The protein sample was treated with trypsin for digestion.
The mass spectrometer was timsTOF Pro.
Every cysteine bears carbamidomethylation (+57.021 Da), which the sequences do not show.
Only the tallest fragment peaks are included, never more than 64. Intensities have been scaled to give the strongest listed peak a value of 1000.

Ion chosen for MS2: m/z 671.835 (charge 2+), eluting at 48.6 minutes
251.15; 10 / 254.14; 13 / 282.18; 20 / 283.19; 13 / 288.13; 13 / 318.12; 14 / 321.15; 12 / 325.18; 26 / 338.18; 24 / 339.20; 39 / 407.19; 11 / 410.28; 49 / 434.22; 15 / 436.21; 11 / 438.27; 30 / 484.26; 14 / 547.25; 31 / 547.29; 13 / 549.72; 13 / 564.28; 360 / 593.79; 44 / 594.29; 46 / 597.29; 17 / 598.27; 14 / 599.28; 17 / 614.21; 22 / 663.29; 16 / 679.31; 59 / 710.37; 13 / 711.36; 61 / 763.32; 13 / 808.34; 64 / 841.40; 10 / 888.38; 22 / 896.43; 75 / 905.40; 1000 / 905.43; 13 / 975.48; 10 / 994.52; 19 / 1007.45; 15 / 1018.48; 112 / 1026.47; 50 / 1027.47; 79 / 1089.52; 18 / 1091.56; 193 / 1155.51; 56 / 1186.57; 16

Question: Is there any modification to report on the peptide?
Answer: No reportable modification.

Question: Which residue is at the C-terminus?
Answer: That is arginine (R).

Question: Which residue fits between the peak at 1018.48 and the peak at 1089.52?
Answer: The two peaks differ by 71.04; this matches alanine (A), residue mass 71.04.

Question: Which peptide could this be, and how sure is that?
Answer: GVPAIPEDPEYR
Confidence in the match: 99%

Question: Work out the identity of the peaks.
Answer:
- 282.18: int(PAI)
- 321.15: y2-NH3
- 325.18: b4
- 338.18: y2
- 410.28: a5
- 438.27: b5
- 547.25: y4-NH3
- 564.28: y4
- 593.79: y10 2+
- 594.29: y10 2+ isotope
- 679.31: y5
- 808.34: y6
- 888.38: y7-NH3
- 905.40: y7
- 1018.48: y8
- 1089.52: y9
- 1186.57: y10

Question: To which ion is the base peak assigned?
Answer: m/z 905.40 is due to y7, that is, the last 7 residues (PEDPEYR), charge 1+.